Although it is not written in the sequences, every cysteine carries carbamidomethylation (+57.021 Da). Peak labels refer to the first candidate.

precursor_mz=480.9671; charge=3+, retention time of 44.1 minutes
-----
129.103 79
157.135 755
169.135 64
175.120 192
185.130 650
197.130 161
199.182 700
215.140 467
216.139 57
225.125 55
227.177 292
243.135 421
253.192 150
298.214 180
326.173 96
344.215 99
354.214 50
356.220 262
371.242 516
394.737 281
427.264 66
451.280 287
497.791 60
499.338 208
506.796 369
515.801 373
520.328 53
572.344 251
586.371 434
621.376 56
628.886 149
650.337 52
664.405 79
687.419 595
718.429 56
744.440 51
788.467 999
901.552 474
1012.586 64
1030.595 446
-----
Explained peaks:
175.120,y1 +R
371.242,y3 +PV
499.338,y4 +K
586.371,y5 +S
687.419,y6 +T
344.215,y6²⁺
788.467,y7 +T
394.737,y7²⁺
901.552,y8 +I
451.280,y8²⁺
1030.595,y9 +Q(deam)
515.801,y9²⁺
572.344,y10²⁺ +I
628.886,y11²⁺ +L
664.405,y12²⁺ +A
185.130,b2 +LA
298.214,b3 +L
354.214,y3-NH3
1012.586,y9-H2O
506.796,y9-H2O²⁺
157.135,a2
169.135,internal PV-CO
197.130,internal PV
199.182,internal LI-CO
215.140,internal IT
227.177,internal LI
243.135,internal IQ(deam)
356.220,internal LIQ(deam)
Leading candidate: LALIQ(deam)ITTSKPVR (confidence 99%)
Modifications: deamidation on Q5
Theoretical neutral mass: 1439.8712 Da
Mass error: +5.8 ppm
Intensity explained: 92%
Bond coverage: 11 of 12
Species: Homo sapiens

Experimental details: The biological source of the sample is Homo sapiens. For digestion, trypsin was used. Fragmentation mode: HCD.